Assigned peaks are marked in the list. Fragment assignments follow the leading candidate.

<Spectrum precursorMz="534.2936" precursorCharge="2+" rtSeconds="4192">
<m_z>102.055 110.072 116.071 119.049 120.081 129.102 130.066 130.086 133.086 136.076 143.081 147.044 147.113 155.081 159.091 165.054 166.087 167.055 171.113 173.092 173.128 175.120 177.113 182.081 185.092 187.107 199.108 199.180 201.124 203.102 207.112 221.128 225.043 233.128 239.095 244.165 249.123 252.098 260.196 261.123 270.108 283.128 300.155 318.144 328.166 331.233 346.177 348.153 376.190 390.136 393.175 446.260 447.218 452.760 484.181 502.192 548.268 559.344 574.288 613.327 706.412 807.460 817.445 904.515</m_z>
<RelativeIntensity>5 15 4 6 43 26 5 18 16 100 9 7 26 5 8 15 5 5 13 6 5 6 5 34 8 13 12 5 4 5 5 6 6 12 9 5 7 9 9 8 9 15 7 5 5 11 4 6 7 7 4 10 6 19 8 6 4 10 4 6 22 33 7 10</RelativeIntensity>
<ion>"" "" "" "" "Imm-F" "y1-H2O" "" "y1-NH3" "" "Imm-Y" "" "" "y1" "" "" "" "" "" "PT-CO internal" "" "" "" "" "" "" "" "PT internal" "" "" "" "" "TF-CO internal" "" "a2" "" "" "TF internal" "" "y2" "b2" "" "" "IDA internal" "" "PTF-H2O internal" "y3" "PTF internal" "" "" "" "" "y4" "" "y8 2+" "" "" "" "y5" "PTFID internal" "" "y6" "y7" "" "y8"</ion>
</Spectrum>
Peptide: YPTFIDALK, probability 0.99
Mods: none
Calculated monoisotopic mass: 1066.5699 Da
Precursor error: +2.6 ppm
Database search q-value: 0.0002
Protein match: Pescadillo homolog (CG4364, Q9VL96)
Organism: Drosophila melanogaster
Observed mass: 1066.573 Da

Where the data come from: Species: Drosophila melanogaster. Enzyme: trypsin. The mass spectrometer used was Q Exactive, with HCD as the fragmentation method.